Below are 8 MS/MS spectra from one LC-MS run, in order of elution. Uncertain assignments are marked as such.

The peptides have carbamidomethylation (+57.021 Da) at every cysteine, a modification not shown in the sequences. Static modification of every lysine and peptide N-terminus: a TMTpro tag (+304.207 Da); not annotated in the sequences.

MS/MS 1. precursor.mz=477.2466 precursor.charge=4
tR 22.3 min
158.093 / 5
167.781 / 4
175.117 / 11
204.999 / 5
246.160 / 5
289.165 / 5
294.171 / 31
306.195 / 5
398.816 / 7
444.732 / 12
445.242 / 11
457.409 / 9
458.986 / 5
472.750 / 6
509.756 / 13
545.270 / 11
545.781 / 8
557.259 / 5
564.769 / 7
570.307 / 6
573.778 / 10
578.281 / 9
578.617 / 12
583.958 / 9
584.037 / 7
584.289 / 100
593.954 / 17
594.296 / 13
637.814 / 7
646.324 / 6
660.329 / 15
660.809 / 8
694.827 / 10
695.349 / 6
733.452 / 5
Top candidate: GRGGGAEEATEAGR(me)GGR (strong)
Fragment ions: 158.093: y1-NH3, 175.117: y1, 289.165: y3, 294.171: y6++, 444.732: y9++, 445.242: b7++, 472.750: precursor-H2O++++, 509.756: b8++, 564.769: y11-H2O++, 570.307: y6-NH3, 573.778: y11++, 637.814: y13++, 660.329: b11++, 694.827: y15++

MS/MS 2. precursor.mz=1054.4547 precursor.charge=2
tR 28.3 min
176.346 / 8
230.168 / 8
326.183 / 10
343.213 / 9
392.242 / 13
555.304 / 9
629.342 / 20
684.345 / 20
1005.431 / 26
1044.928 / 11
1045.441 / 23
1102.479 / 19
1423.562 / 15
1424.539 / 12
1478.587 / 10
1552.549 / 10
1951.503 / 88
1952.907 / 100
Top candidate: SYESSEDCSEAAGSPAR picked at isotope +1 (strong)
Fragment ions: 326.183: y3-NH3, 392.242: b1, 555.304: b2, 684.345: b3, 1005.431: y10, 1045.441: precursor-NH3++, 1102.479: b7, 1423.562: y14, 1478.587: b10

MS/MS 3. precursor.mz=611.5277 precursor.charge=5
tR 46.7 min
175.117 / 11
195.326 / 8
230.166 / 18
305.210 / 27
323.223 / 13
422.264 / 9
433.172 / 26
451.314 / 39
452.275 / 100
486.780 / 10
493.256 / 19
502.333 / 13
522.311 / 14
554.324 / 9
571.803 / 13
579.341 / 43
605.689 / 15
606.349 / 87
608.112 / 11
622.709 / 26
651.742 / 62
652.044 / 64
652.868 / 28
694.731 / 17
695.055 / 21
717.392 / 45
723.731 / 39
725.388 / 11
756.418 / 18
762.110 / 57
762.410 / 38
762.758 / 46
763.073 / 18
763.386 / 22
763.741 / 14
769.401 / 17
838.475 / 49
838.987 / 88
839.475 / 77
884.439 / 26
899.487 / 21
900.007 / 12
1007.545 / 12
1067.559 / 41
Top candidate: FPGYDSESKEFNAEVHRK picked at isotope +1 (very strong)
Fragment ions: 305.210: whole tag, 451.314: y1, 452.275: b1, 522.311: y6++, 579.341: y7++, 606.349: b3, 622.709: y10+++, 652.868: y8++, 694.731: y12+++, 717.392: y9++, 723.731: y13+++, 769.401: b4, 884.439: b5

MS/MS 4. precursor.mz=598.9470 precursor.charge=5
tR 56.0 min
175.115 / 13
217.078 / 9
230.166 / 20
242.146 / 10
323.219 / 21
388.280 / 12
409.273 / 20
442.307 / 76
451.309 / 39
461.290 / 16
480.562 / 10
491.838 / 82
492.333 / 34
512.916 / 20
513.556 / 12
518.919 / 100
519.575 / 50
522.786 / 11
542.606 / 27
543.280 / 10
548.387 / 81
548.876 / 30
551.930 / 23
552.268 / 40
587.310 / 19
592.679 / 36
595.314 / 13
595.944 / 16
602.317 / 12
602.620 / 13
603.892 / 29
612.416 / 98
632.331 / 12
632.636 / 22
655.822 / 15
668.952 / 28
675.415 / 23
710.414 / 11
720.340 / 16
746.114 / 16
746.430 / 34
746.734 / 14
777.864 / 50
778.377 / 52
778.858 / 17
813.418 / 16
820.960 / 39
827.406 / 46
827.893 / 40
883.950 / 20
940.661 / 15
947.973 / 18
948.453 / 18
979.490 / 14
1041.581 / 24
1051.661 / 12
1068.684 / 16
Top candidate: VGLTHTMEHEDVIQIVKK picked at isotope +1 (strong)
Fragment ions: 442.307: y2++, 451.309: y1, 491.838: y3++, 518.919: b11+++, 522.786: b7++, 548.387: y4++, 551.930: b12+++, 552.268: b12+++ M+1, 587.310: b8++, 603.892: y5-NH3++, 612.416: y5++, 632.331: b14+++, 668.952: y6++, 777.864: b11++, 827.406: b12++, 883.950: b13++, 947.973: b14++

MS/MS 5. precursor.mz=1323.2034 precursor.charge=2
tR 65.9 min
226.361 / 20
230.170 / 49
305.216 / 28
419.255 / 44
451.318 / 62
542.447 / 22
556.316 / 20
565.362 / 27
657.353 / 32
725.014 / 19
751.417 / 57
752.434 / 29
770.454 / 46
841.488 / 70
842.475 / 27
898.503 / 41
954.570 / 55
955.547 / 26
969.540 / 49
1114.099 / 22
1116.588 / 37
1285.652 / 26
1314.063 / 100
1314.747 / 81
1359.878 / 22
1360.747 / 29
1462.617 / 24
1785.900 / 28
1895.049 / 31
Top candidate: NHTLALTETGSVFAFGENK picked at isotope +1 (very strong)
Fragment ions: 305.216: whole tag, 419.255: b1, 451.318: y1, 556.316: b2, 565.362: y2, 657.353: b3, 751.417: y4, 752.434: b4-H2O, 770.454: b4, 841.488: b5, 898.503: y5, 954.570: b6, 969.540: y6, 1116.588: y7, 1285.652: y9-NH3, 1785.900: y14-H2O

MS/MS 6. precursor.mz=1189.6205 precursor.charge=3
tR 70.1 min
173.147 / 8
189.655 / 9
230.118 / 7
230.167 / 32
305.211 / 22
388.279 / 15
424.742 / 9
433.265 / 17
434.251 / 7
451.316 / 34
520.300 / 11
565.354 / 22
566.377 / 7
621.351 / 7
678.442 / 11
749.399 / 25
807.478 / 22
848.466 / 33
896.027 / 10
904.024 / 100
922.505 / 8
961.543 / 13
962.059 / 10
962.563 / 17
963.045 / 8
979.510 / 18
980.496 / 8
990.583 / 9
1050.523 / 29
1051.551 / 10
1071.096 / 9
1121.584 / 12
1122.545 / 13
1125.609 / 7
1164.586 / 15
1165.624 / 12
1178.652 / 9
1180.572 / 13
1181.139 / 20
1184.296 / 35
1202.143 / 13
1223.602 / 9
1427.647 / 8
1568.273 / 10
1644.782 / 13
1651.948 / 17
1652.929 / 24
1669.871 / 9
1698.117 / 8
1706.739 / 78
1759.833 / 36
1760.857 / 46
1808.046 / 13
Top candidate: QSTQVMAASMSAFDPLKNQDEINK picked at isotope +1 (strong)
Fragment ions: 305.211: whole tag, 433.265: b1, 451.316: y1, 520.300: b2, 565.354: y2, 621.351: b3, 678.442: y3, 749.399: b4, 807.478: y4, 848.466: b5, 904.024: y10++, 922.505: y5, 961.543: y11++, 979.510: b6, 1121.584: b8, 1164.586: y7, 1644.782: b13, 1759.833: b14

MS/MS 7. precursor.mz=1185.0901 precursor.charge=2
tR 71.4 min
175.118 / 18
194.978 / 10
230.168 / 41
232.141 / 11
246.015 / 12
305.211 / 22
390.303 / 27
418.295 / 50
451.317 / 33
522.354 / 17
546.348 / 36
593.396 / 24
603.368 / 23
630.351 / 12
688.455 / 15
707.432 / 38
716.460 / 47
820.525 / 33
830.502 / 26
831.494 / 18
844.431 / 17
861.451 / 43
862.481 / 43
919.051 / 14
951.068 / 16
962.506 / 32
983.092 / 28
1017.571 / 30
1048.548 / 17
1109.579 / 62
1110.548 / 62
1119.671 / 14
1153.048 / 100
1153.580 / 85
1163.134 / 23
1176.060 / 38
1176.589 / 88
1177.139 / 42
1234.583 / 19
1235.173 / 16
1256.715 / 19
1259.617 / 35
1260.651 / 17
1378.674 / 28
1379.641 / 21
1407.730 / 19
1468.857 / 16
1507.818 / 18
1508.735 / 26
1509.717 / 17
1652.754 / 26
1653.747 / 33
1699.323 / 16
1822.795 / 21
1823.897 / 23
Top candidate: LQGINCGPDFTPSFANLGR picked at isotope +1 (moderate) or LQGIN(deam)CGPDFTPSFANLGR (very weak)
Fragment ions (top candidate): 175.118: y1, 232.141: y2, 305.211: whole tag, 390.303: a1, 418.295: b1, 546.348: b2, 603.368: b3, 716.460: b4, 830.502: b5, 844.431: y8-NH3, 861.451: y8, 962.506: y9, 1109.579: y10, 1259.617: b9, 1378.674: y13, 1652.754: y15, 1653.747: y15 M+1

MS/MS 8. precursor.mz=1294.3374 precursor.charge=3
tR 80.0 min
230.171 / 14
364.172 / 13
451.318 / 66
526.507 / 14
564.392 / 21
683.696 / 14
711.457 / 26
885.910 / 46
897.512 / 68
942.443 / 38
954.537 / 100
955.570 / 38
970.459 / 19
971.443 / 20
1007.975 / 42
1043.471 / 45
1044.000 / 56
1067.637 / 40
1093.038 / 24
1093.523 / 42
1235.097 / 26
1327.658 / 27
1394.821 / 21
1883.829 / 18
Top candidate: MFQSTAGSGGVQEDALMAVSTLVEVLGGEFLK picked at isotope +1 (weak)
Fragment ions: 451.318: y1, 1067.637: y7, 1327.658: b11, 1394.821: y10

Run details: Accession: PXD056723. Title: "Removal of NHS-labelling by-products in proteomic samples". Species in the dataset: Homo sapiens and Bos taurus. The sample: strain: Expi293; material: cell line tryptic peptides; treatment: Tris quench. Digest: trypsin. For these measurements the instrument was Orbitrap Ascend and fragmentation was done by HCD.